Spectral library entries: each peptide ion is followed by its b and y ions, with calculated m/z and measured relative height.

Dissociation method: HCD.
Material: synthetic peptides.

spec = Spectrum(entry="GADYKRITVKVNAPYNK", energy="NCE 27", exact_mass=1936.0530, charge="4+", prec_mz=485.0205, msms=[(129.066, 12, "b2"), (147.113, 12, "y1"), (467.261, 12, "y8^2"), (505.288, 12, "b14^3"), (510.975, 12, "y13^3"), (521.272, 25, "y4"), (559.642, 6, "b15^3"), (565.330, 31, "y14^3"), (566.827, 12, "b10^2"), (567.319, 6, "y10^2"), (592.309, 12, "y5"), (597.656, 12, "b16^3"), (603.672, 100, "y15^3"), (708.902, 6, "b13^2")])

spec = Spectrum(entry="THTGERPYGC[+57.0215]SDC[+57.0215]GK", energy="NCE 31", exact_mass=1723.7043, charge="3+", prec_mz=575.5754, msms=[(147.113, 5, "y1"), (204.134, 5, "y2"), (239.114, 58, "b2"), (340.162, 4, "b3"), (364.165, 15, "y3"), (479.192, 2, "y4"), (526.226, 2, "b5"), (566.224, 2, "y5"), (600.250, 3, "y10^2"), (681.281, 5, "b12^2"), (693.282, 25, "y12^2"), (743.806, 100, "y13^2"), (783.276, 2, "y7"), (1043.392, 2, "y9")])

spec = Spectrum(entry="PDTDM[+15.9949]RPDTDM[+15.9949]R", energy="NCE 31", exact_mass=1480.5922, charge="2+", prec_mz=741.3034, msms=[(175.119, 5, "y1"), (322.154, 100, "y2"), (527.226, 50, "y8^2"), (538.229, 25, "y4"), (635.264, 45, "y10^2"), (732.298, 30, "b6"), (750.309, 10, "y6"), (944.378, 20, "b8"), (1160.452, 60, "b10")])

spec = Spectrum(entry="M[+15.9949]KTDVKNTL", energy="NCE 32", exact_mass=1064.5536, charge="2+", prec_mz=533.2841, msms=[(132.102, 17, "y1"), (233.150, 71, "y2"), (276.138, 100, "b2"), (347.193, 15, "y3"), (360.191, 9, "b6^2"), (377.185, 26, "b3"), (417.213, 37, "b7^2"), (459.766, 14, "y8^2"), (467.737, 53, "b8^2"), (475.287, 55, "y4"), (492.212, 52, "b4"), (574.356, 41, "y5"), (591.281, 69, "b5"), (689.383, 34, "y6"), (719.376, 37, "b6"), (790.430, 92, "y7"), (833.419, 19, "b7"), (918.525, 22, "y8"), (934.466, 3, "b8")])

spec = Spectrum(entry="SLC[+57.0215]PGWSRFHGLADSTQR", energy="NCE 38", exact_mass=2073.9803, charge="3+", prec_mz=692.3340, msms=[(175.119, 51, "y1"), (201.123, 35, "b2"), (303.178, 3, "y2"), (361.154, 7, "b3"), (491.257, 64, "y4"), (606.284, 10, "y5"), (677.321, 20, "y6"), (687.847, 12, "y12^2"), (780.887, 10, "y13^2"), (790.405, 4, "y7"), (809.398, 30, "y14^2"), (836.388, 3, "b15^2"), (847.427, 32, "y8"), (857.924, 100, "y15^2"), (937.939, 20, "y16^2"), (984.486, 11, "y9"), (1131.554, 11, "y10")])

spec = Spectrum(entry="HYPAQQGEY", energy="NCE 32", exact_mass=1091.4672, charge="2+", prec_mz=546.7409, msms=[(182.081, 100, "y1"), (235.113, 3, "b4^2"), (299.143, 24, "b5^2"), (301.130, 78, "b2"), (363.172, 9, "b6^2"), (391.683, 19, "b7^2"), (398.182, 5, "b3"), (469.219, 53, "b4"), (597.278, 48, "b5"), (725.337, 26, "b6"), (782.358, 35, "b7"), (911.401, 32, "b8")])

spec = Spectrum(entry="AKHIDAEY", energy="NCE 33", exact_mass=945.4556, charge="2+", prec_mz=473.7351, msms=[(182.081, 100, "y1"), (200.139, 8, "b2"), (283.158, 9, "b5^2"), (311.124, 2, "y2"), (318.677, 9, "b6^2"), (337.198, 12, "b3"), (383.198, 11, "b7^2"), (438.217, 2, "y7^2"), (450.282, 15, "b4"), (565.309, 21, "b5"), (636.346, 21, "b6"), (765.389, 24, "b7")])

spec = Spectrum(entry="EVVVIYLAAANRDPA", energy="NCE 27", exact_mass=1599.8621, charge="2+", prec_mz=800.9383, msms=[(187.108, 15, "y2"), (229.118, 38, "b2"), (328.187, 76, "b3"), (427.255, 67, "b4"), (540.339, 30, "b5"), (643.316, 38, "y6"), (703.403, 21, "b6"), (714.353, 70, "y7"), (756.414, 6, "b14^2"), (785.390, 95, "y8"), (816.487, 8, "b7"), (887.524, 11, "b8"), (898.474, 56, "y9"), (958.561, 8, "b9"), (1061.537, 100, "y10"), (1174.621, 50, "y11"), (1273.690, 26, "y12")])

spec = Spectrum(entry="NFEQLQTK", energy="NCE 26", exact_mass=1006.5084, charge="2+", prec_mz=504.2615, msms=[(147.113, 4, "y1"), (248.160, 12, "y2"), (262.119, 28, "b2"), (376.219, 9, "y3"), (391.161, 11, "b3"), (447.240, 16, "y7^2"), (489.303, 17, "y4"), (519.220, 3, "b4"), (617.362, 34, "y5"), (632.304, 3, "b5"), (746.404, 100, "y6"), (893.473, 7, "y7")])

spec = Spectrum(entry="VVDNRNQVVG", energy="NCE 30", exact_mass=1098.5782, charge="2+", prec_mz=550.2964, msms=[(175.108, 39, "y2"), (199.144, 36, "b2"), (274.176, 3, "y3"), (314.171, 4, "b3"), (349.683, 5, "b6^2"), (413.712, 100, "b7^2"), (463.246, 24, "b8^2"), (584.315, 6, "b5"), (698.358, 5, "b6"), (786.422, 8, "y7"), (826.417, 79, "b7"), (901.449, 54, "y8"), (925.485, 76, "b8"), (1000.517, 6, "y9")])

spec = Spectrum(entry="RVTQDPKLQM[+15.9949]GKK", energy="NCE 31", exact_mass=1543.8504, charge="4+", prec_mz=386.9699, msms=[(147.113, 18, "y1"), (256.177, 27, "b2"), (315.857, 76, "y8^3"), (332.229, 10, "y3"), (357.224, 23, "b3"), (360.707, 8, "y6^2"), (424.755, 21, "y7^2"), (473.281, 40, "y8^2"), (479.265, 8, "y4"), (485.283, 20, "b4"), (530.795, 5, "y9^2"), (600.310, 100, "b5"), (607.323, 5, "y5"), (720.407, 8, "y6")])

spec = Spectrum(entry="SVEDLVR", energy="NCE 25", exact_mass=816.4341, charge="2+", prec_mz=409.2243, msms=[(175.119, 6, "y1"), (187.108, 24, "b2"), (274.187, 3, "y2"), (365.708, 2, "y6^2"), (387.271, 10, "y3"), (502.298, 17, "y4"), (631.341, 100, "y5"), (730.409, 2, "y6")])

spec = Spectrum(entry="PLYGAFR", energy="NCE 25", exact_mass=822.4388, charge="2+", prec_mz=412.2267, msms=[(175.119, 3, "y1"), (211.144, 26, "b2"), (374.207, 2, "b3"), (393.224, 2, "y3"), (450.246, 22, "y4"), (613.309, 100, "y5"), (726.393, 34, "y6")])